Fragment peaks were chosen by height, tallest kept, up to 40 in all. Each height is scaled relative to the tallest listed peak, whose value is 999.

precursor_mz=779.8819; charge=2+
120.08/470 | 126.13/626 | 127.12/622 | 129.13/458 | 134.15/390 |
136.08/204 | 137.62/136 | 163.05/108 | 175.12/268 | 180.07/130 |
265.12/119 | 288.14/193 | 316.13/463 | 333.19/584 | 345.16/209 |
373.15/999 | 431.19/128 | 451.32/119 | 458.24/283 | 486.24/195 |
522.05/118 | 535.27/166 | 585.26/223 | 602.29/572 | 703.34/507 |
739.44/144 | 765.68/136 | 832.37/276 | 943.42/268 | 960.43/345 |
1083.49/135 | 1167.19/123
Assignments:
175.12	y1 +R
333.19	y3 +GT
602.29	y6 +PGD
703.34	y7 +T
832.37	y8 +E
960.43	y9 +Q
316.13	b3 +Q(-17.03)GF
373.15	b4 +G
486.24	b5 +L
431.19	y4-NH3
585.26	y6-NH3
943.42	y9-NH3
288.14	a3
458.24	a5
120.08	imm F
Match: Q(-17.03)GFGLLQETPGDGTR
Assignment confidence: uncertain, 50%
Alternatives: QGFGLLQ(-17.03)ETPGDGTR, outside chance, 15%; something unlisted, outside chance, 35%
Same sequence; the site is what is uncertain.
Precursor neutral mass: 1557.749 Da

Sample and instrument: The sample was obtained from Mus musculus. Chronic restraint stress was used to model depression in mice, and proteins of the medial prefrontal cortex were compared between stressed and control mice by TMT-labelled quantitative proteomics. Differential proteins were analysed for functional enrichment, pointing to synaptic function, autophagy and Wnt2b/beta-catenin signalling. Conditions of this sample: material: medial prefrontal cortex. Peptides were generated by digestion with trypsin. The mass spectrometer was Orbitrap Fusion Lumos.